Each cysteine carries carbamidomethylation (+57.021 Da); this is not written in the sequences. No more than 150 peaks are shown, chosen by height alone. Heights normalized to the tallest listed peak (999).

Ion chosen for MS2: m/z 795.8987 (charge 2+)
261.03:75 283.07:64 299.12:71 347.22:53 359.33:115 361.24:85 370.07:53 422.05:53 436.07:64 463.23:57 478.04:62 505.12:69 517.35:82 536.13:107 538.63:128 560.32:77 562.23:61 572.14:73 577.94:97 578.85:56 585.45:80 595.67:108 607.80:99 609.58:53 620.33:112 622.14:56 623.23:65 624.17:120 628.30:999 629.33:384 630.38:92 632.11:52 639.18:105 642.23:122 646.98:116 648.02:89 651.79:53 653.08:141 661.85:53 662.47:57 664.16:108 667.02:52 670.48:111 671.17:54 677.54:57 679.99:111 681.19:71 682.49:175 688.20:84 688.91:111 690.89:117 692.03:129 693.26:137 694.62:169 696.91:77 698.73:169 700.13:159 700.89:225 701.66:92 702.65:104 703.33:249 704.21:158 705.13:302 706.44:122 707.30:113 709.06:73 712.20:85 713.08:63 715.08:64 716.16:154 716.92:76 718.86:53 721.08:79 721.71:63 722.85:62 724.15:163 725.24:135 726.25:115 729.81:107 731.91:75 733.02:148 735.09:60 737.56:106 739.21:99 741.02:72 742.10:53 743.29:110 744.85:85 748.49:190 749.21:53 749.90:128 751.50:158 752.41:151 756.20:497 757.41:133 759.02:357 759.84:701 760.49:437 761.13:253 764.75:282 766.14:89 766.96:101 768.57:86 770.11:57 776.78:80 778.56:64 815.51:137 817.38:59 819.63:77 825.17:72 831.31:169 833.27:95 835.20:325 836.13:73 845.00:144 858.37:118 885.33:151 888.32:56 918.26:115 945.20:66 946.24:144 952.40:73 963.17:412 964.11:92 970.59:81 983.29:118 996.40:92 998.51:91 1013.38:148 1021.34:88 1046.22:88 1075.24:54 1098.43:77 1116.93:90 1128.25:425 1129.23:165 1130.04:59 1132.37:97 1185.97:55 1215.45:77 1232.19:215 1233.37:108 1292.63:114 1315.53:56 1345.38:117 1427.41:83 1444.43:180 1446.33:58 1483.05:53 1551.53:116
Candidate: ADIYDQEQPATLVK
Est. probability: 99%
Elemental formula: C70H111N17O25 | Explained intensity: 29% | Cleavages seen: 10 of 13 | Protein: RND efflux transporter (PP_1517, Q88MQ3) | Protein's organism: Pseudomonas putida | Measured neutral mass: 1589.783 Da | Residues the ladder does not order: I3-Y4, P9-T11
Ion assignments: 628.30 [y6], 756.20 [y7], 760.49 [y13(2+)], 1128.25 [y10], 963.17 [b8], 629.33 [y6+i], 835.20 [b7], 1232.19 [b11], 1444.43 [b13], 1129.23 [y10+i], 885.33 [y8], 1013.38 [y9], 946.24 [b8-NH3], 1345.38 [b12], 688.91 [b6-NH3], 1233.37 [b11+i], 702.65 [y12(2+)], 739.21 [y7-NH3], 577.94 [b5], 964.11 [b8+i], 688.20 [b6-H2O], 1427.41 [b13-NH3], 836.13 [b7+i], 945.20 [b8-H2O]

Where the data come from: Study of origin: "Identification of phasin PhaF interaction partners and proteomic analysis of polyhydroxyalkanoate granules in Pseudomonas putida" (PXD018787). The specimen is from Pseudomonas putida KT2440. Protease: trypsin. Instrument: LTQ Orbitrap Velos (fragmentation by CID). Expect fragment mass errors of up to 0.5 m/z.